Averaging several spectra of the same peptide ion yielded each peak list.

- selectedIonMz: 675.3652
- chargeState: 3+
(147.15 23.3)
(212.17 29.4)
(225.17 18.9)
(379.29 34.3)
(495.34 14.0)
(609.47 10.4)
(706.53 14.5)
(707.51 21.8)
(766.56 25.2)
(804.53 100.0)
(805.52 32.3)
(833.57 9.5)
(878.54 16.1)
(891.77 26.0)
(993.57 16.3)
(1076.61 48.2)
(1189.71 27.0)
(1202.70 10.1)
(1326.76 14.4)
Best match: EITILQHLSGQPNVAEFK, 0.99
Modifications: none
Chemical formula: C91H146N24O28
Theoretical neutral mass: 2023.0738 Da
Order taken from the database: E1-I2, T3-Q6, G10-Q11, N13-A15, E16-F17
Labelled peaks: 804.53 is y7, 1076.61 is y10, 805.52 is y7 iso1, 212.17 is y3++, 1189.71 is y11, 891.77 is y16++, 147.15 is y1, 707.51 is y6, 225.17 is b2-H2O, 1326.76 is y12, 495.34 is y9++, 1202.70 is b11-H2O

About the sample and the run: Derived from Zea mays. The fragmentation method was HCD. Fragments were measured at unit resolution, so match them within 0.5 m/z.